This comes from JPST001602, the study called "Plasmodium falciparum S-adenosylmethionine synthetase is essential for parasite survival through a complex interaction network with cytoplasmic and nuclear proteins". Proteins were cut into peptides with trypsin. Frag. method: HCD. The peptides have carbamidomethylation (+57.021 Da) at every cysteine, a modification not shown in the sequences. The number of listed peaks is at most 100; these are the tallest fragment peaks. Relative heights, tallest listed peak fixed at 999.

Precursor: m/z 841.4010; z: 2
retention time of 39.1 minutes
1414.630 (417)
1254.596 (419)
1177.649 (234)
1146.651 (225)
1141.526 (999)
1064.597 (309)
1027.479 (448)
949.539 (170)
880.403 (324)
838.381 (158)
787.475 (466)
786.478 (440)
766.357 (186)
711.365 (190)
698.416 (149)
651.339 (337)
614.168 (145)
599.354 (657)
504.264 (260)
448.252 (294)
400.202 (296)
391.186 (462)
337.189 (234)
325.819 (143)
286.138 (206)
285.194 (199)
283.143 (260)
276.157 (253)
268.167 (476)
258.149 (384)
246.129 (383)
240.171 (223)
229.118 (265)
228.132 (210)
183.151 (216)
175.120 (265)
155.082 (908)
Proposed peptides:
- GPLCINFNDFIDEK (0.99)
Molecular formula: C75H112N18O24S; Calculated monoisotopic mass: 1680.7818 Da; Explained intensity: 52%; Cleavages seen: 11 of 13; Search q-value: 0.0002; Precursor neutral mass: 1680.787 Da
Interpreted peaks:
1141.526,y9
155.082,b2
268.167,b3
391.186,y3
1027.479,y8
1254.596,y10
1414.630,y11
258.149,y2-H2O
651.339,y5
880.403,y7
229.118,int ID
504.264,y4
276.157,y2
240.171,a3
766.357,y6